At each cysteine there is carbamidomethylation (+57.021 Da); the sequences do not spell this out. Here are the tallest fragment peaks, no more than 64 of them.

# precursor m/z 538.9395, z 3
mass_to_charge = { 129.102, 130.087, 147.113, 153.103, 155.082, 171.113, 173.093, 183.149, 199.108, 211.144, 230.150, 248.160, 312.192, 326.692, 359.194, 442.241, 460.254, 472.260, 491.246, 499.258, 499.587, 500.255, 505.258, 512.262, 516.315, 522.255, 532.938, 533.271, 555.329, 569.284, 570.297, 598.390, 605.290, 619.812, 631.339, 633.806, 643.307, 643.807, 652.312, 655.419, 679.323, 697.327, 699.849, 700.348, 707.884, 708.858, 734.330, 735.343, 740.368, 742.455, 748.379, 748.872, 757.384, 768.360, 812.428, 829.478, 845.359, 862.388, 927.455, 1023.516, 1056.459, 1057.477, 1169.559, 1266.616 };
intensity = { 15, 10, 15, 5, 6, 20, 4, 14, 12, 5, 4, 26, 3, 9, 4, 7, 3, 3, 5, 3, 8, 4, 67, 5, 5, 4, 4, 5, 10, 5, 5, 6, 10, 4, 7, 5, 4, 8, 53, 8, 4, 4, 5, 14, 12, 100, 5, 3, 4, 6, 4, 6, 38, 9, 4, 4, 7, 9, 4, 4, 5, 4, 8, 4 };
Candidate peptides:
1. TPLGRIDQENNETK 99%
Mods: none
Theoretical neutral mass: 1613.8009 Da
Precursor error: -2.6 ppm
Bonds covered: 10 of 13
Protein match: Zinc finger protein 250 (ZNF250, P15622)
Protein's organism: Homo sapiens
Observed mass: 1613.797 Da
Residues the ladder does not order: G4-D7
Peak assignments: 129.10 [y1-H2O]; 130.09 [y1-NH3]; 147.11 [y1]; 171.11 [a2]; 183.15 [PL-CO internal]; 199.11 [b2]; 211.14 [PL internal]; 230.15 [y2-H2O]; 248.16 [y2]; 312.19 [b3]; 359.19 [y3-H2O]; 442.24 [GRID internal]; 491.25 [y4]; 505.26 [y13+++]; 532.94 [p-H2O+++]; 533.27 [p-NH3+++]; 605.29 [y5]; 619.81 [b11++]; 643.31 [y11-H2O++]; 643.81 [y11-NH3++]; 652.31 [y11++]; 699.85 [y12-H2O++]; 700.35 [y12-NH3++]; 708.86 [y12++]; 734.33 [y6]; 748.38 [y13-H2O++]; 748.87 [y13-NH3++]; 757.38 [y13++]; 845.36 [y7-NH3]; 862.39 [y7]

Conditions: Organism: Homo sapiens. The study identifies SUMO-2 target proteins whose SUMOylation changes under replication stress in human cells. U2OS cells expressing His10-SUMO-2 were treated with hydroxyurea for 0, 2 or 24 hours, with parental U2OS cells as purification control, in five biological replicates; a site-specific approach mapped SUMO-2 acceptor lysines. Experimental condition: strain: U2OS; treatment: untreated; time: 0 h; extract: His10-SUMO-2 conjugate purification (denaturing). Proteins were digested with trypsin. Tandem mass spectra were obtained by HCD.